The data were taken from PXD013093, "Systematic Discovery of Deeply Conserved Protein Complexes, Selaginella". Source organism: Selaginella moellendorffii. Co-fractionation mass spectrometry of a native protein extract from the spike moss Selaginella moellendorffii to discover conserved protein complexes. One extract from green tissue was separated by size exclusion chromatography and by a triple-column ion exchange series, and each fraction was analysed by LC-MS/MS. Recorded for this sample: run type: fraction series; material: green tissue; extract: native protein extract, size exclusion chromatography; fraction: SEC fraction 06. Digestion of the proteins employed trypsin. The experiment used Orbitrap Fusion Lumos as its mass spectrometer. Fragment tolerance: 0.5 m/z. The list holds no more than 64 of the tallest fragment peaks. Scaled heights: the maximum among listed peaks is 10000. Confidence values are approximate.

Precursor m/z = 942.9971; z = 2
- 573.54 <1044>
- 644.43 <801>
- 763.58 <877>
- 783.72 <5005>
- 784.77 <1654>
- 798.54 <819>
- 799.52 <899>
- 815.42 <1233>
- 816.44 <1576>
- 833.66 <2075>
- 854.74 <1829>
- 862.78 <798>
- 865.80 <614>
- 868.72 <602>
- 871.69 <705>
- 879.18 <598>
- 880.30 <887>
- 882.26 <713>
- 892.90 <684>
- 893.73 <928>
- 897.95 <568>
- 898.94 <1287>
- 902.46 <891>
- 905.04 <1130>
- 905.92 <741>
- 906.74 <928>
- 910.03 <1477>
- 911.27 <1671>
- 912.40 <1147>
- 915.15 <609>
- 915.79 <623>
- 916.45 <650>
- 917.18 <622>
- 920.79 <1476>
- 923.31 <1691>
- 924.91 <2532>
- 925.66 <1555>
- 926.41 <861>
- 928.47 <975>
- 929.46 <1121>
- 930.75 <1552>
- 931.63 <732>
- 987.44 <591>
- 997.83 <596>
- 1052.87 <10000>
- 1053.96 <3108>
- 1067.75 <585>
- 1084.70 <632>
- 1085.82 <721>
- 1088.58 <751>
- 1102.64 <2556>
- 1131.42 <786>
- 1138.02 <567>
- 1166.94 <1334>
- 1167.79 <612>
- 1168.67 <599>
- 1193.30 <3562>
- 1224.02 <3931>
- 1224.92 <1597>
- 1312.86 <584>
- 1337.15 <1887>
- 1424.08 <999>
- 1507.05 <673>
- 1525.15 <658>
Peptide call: EM(ox)NASLGNPTAPLLVSVR (high)
PTMs: oxidation on M2; Formula: C80H137N23O27S; Monoisotopic mass: 1883.9775 Da; Precursor mass error: +1.1 ppm; Matched intensity: 54%; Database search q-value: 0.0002; Observed mass: 1883.980 Da; Stretches of unproven order: E1-A4, P12-L13, L14-V15, S16-R18
What each peak is:
| m/z | ion |
|---|---|
| 573.54 | y5 |
| 644.43 | b6-H2O |
| 783.72 | y7 |
| 784.77 | y7 iso1 |
| 815.42 | b8-H2O |
| 816.44 | b8-NH3 |
| 833.66 | b8 |
| 854.74 | y8 |
| 930.75 | b9 |
| 931.63 | b9 iso1 |
| 1052.87 | y10 |
| 1053.96 | y10 iso1 |
| 1084.70 | b11-H2O |
| 1085.82 | b11-NH3 |
| 1102.64 | b11 |
| 1166.94 | y11 |
| 1167.79 | y11 iso1 |
| 1224.02 | y12 |
| 1224.92 | y12 iso1 |
| 1312.86 | b13 |
| 1337.15 | y13 |
| 1424.08 | y14 |
| 1507.05 | b15-H2O |
| 1525.15 | b15 |